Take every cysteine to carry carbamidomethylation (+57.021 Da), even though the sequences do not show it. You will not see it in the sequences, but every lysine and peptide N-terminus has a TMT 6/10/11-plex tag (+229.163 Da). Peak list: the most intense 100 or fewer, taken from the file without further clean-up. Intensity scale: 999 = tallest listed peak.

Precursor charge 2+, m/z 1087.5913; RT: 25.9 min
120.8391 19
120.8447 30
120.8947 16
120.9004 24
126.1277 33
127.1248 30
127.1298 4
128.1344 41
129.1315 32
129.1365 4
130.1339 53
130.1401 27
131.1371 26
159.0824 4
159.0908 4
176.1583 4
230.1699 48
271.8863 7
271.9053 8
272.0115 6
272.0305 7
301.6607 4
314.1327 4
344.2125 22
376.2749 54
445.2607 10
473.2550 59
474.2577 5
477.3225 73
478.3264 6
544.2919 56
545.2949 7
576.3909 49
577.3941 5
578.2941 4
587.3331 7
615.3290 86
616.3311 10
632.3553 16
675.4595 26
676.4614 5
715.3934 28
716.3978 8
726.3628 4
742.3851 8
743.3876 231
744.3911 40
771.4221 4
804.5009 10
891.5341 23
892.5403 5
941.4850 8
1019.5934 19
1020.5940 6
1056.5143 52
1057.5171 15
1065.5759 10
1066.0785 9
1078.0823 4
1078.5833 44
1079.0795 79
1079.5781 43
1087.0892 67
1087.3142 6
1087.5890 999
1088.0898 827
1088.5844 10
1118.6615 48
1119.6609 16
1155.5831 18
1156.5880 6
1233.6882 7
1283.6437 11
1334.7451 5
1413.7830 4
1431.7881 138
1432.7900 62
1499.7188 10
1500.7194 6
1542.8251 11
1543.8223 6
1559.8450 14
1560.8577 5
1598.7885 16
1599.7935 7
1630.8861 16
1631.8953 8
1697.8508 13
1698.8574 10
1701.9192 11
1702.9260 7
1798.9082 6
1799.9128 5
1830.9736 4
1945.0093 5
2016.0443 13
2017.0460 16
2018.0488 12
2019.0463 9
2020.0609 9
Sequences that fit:
- NEAAQPTDVQSEVVTK - 0.99
Modifications: only the fixed ones
Precursor mass error: +2.2 ppm
Explained intensity: 92%
Peak identities: 126.1277 = reporter; 127.1248 = reporter; 127.1298 = reporter; 128.1344 = reporter; 129.1315 = reporter; 129.1365 = reporter; 130.1339 = reporter; 130.1401 = reporter; 131.1371 = reporter; 230.1699 = cleaved tag; 314.1327 = int. PTD; 344.2125 = b1; 376.2749 = y1; 445.2607 = a2; 473.2550 = b2; 474.2577 = b2 M+1; 477.3225 = y2; 478.3264 = y2 M+1; 544.2919 = b3; 545.2949 = b3 M+1; 576.3909 = y3; 577.3941 = y3 M+1; 587.3331 = a4; 615.3290 = b4; 616.3311 = b4 M+1; 675.4595 = y4; 676.4614 = y4 M+1; 715.3934 = a5; 716.3978 = a5 M+1; 726.3628 = b5-NH3; 743.3876 = b5; 744.3911 = b5 M+1; 771.4221 = y12-H2O^2+; 804.5009 = y5; 891.5341 = y6; 892.5403 = y6 M+1; 941.4850 = b7; 1019.5934 = y7; 1020.5940 = y7 M+1; 1056.5143 = b8; 1057.5171 = b8 M+1; 1078.5833 = parent-H2O^2+; 1079.0795 = parent-NH3^2+; 1079.5781 = parent-NH3^2+ M+1; 1087.5890 = parent^2+; 1088.0898 = parent^2+ M+1; 1088.5844 = parent^2+ M+2; 1118.6615 = y8; 1119.6609 = y8 M+1; 1155.5831 = b9; 1156.5880 = b9 M+1; 1233.6882 = y9; 1283.6437 = b10; 1334.7451 = y10; 1413.7830 = y11-H2O; 1431.7881 = y11; 1432.7900 = y11 M+1; 1499.7188 = b12; 1500.7194 = b12 M+1; 1542.8251 = y12-NH3; 1543.8223 = y12-NH3 M+1; 1559.8450 = y12; 1560.8577 = y12 M+1; 1598.7885 = b13; 1599.7935 = b13 M+1; 1630.8861 = y13; 1631.8953 = y13 M+1; 1697.8508 = b14; 1698.8574 = b14 M+1; 1701.9192 = y14; 1702.9260 = y14 M+1; 1798.9082 = b15; 1799.9128 = b15 M+1; 1830.9736 = y15

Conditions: organism=Oceanidesulfovibrio marinus. Enzyme used for proteolysis: trypsin. Peptides were fragmented with HCD and the spectra were recorded on Q Exactive Plus.